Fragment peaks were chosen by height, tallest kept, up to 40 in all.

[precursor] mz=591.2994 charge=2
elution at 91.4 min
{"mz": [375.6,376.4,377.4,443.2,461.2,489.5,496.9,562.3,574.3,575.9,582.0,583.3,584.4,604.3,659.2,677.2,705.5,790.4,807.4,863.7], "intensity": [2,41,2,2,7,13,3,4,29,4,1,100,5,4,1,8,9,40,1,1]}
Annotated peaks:
376.4  y1
377.4  y1 M+1
489.5  y2
496.9  y7++
583.3  prec-NH3++
604.3  y3
705.5  y4
ID: (+42.01)-M(+15.99)ESATDIK(+229.16)
Confidence: 0.99
Modifications: acetylation on the N-terminus, oxidation on M1 and a TMT 6/10/11-plex tag on K8
Elemental formula: C46[13C]4H85N10[15N]O19S
Theoretical neutral mass: 1180.5848 Da
Mass error: -0.5 ppm
Share of listed intensity explained: 62%
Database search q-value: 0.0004
Protein: 40S ribosomal protein S5-2 (PAPYR_2054, A0ABQ8UT22)
Organism: Paratrimastix pyriformis
Order taken from the database: E2-A4

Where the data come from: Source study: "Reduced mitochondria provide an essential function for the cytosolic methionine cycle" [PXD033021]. Sample origin: Paratrimastix pyriformis. Experimental condition: material: cells; tmt channels: differential centrifugation subcellular fractions (LOPIT). Digestion enzyme: trypsin. Instrument: Orbitrap Fusion, CID. MS2 resolution: low (0.5 m/z tolerance).